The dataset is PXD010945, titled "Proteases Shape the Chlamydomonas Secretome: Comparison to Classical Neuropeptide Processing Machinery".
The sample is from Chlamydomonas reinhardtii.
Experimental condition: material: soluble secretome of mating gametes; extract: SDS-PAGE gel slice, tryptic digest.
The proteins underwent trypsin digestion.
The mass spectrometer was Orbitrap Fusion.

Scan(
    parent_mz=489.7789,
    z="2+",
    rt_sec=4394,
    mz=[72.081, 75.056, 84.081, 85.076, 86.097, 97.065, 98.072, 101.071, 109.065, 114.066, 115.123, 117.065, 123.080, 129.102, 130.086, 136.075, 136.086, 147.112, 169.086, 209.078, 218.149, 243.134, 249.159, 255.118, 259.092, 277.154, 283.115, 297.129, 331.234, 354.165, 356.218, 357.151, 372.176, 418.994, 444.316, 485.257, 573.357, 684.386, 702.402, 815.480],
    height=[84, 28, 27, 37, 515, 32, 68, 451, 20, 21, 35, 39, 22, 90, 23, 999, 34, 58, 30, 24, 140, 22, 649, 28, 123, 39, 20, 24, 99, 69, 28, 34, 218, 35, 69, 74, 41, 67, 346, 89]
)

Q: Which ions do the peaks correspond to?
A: 147.112 = y1 +K; 218.149 = y2 +A; 331.234 = y3 +I; 444.316 = y4 +L; 573.357 = y5 +E; 702.402 = y6 +E; 815.480 = y7 +I; 277.154 = b2 +YI; 129.102 = y1-18; 130.086 = y1-17; 684.386 = y6-18; 249.159 = a2; 243.134 = internal IE; 259.092 = internal EE; 354.165 = internal IEE-18; 356.218 = internal ELI; 372.176 = internal IEE; 485.257 = internal IEEL; 84.081 = imm(K-17); 86.097 = imm(L/I); 136.075 = imm(Y)

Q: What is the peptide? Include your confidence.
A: {"YIEELIAK": 0.99}

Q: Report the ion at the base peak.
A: Assignment for m/z 136.075: imm(Y), i.e. the immonium ion of tyrosine.

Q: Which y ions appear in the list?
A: y1, y2, y3, y4, y5, y6 and y7.

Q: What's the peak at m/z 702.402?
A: The peak at m/z 702.402 is assigned to y6, which represents the last 6 residues (EELIAK), charge 1+.

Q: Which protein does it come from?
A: palmitoyl-protein hydrolase (CHLRE_03g164350v5, A0A2K3DWL6), residues 96 to 103.